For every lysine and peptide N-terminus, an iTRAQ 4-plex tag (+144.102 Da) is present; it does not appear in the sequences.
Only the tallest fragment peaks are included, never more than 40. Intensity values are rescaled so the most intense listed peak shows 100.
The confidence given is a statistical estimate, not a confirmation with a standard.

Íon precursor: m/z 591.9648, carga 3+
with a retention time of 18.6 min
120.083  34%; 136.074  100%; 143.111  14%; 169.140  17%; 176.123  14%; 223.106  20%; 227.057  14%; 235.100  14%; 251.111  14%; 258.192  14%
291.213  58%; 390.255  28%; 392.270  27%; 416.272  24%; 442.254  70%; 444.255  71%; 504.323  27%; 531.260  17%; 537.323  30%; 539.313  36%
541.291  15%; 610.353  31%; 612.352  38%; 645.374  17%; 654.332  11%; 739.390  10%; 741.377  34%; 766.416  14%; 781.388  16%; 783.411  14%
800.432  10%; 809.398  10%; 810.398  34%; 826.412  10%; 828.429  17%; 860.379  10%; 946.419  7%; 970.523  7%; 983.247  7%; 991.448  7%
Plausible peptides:
1. LGEPAESYEDFTK (confidence 99%)
Mods: only the fixed ones | Elemental formula: C74[13C]6H120N16[15N]2O27 | Monoisotopic mass: 1772.8712 Da | Precursor error: +0.8 ppm | Backbone bonds with an ion: 11 of 12 | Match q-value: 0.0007 | Source protein: Actin-binding, cofilin/tropomyosin type (COLO4_14850, A0A1R3JQY7) | Protein positions: 39-51 | Precursor neutral mass: 1772.873 Da
Identified fragments: 120.08 = immonium F | 136.07 = immonium Y | 258.19 = b1 | 291.21 = y1 | 392.27 = y2 | 416.27 = a3 | 444.26 = b3 | 539.31 = y3 | 541.29 = b4 | 612.35 = b5 | 654.33 = y4 | 741.38 = b6 | 783.41 = y5 | 800.43 = a7 | 810.40 = b7-18 | 828.43 = b7 | 991.45 = b8

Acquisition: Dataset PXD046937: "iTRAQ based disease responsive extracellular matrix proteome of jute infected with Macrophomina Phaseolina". The sample was sourced from Corchorus olitorius. Conditions of this sample: run type: fraction series; material: seedling extracellular matrix; extract: CaCl2-extracted cell wall proteins; itraq mix: uninfected control (114), Macrophomina phaseolina infected 24 h (115), 48 h (116), 96 h (117); fraction: SCX fraction 7. Cleavage enzyme: trypsin. The spectra were recorded on TripleTOF 6600.